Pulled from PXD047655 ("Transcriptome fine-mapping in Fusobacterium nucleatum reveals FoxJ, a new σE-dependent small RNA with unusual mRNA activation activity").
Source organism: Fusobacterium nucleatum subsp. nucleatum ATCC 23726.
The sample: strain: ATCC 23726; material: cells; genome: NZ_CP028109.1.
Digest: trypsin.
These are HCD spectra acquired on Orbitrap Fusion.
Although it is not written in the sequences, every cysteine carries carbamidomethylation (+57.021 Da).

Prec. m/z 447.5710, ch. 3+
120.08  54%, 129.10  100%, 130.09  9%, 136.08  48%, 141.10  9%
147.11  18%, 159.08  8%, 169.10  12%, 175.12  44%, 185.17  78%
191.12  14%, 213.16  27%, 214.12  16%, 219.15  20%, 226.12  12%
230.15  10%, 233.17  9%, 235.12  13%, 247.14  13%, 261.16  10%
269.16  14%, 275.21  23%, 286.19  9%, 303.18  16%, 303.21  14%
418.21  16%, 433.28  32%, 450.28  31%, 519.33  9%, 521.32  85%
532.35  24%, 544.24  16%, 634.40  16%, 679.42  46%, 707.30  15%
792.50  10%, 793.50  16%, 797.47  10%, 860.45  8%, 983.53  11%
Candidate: NDKGEYIAFKR [0.99]
Formula: C60H93N17O18
Calculated monoisotopic mass: 1339.6884 Da
Error: +2.0 ppm
Explained intensity: 38%
Protein: Glycine--tRNA ligase beta subunit (glyS, Q8RH44)
Assigned peaks:
120.08  54% imm(F), 129.10  100% ?, 130.09  9% ?, 136.08  48% imm(Y), 141.10  9% ?
147.11  18% ?, 159.08  8% ?, 169.10  12% ?, 175.12  44% y1, 185.17  78% ?
191.12  14% ?, 213.16  27% ?, 214.12  16% ?, 219.15  20% ?, 226.12  12% ?
230.15  10% ?, 233.17  9% ?, 235.12  13% ?, 247.14  13% ?, 261.16  10% y4++
269.16  14% ?, 275.21  23% ?, 286.19  9% y2-NH3, 303.18  16% ?, 303.21  14% y2
418.21  16% ?, 433.28  32% ?, 450.28  31% y3, 519.33  9% ?, 521.32  85% y4
532.35  24% ?, 544.24  16% b5, 634.40  16% y5, 679.42  46% ?, 707.30  15% b6
792.50  10% ?, 793.50  16% ?, 797.47  10% y6, 860.45  8% ?, 983.53  11% y8
Further peaks fit a co-eluting peptide: VLFVGTKK, 2+, precursor 446.29. Ions: y1 147.11, b2 213.16, y2 275.21, y4 433.28, y5 532.35, y6 679.42, y7 792.50